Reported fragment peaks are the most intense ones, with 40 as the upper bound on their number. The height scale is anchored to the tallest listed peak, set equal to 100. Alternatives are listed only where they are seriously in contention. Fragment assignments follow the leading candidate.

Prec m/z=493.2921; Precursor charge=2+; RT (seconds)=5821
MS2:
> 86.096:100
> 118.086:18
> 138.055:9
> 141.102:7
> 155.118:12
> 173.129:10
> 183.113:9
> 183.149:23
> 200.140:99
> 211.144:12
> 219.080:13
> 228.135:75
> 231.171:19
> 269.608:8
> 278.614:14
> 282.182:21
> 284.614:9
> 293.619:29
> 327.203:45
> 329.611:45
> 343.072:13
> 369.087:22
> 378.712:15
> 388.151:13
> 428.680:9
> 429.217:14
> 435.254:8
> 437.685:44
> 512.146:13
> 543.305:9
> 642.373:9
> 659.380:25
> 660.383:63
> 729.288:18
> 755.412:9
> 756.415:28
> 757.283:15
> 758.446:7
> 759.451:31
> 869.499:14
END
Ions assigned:
118.086 y1+ +V
231.171 y2+ +L
659.380 y6+
758.446 y7+ +V
228.135 b2+ +NI
327.203 b3+ +V
755.412 b7+
200.140 a2+
183.149 int(PI-CO)
211.144 int(PI)
219.080 int(AM(+15.99))
282.182 int(PIA)
429.217 int(PIAM(+15.99))
86.096 imm. L/I
Possible peptides:
1) NIVPIAM(+15.99)LV (80%)
2) NIVIPMSLV (20%)

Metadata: Sample source (organism): Homo sapiens. Recorded for this sample: run type: fraction series; strain: SK-N-MC expressing HLA-A*02:01; material: cells; health: Ewing sarcoma; treatment: interferon gamma; dose: 100 IU/mL; time: 24 h; extract: HLA class I peptides (bb7.2 immunoprecipitation); fraction: 2. Undigested sample; no protease applied. Spectra were recorded on Orbitrap Fusion using HCD fragmentation.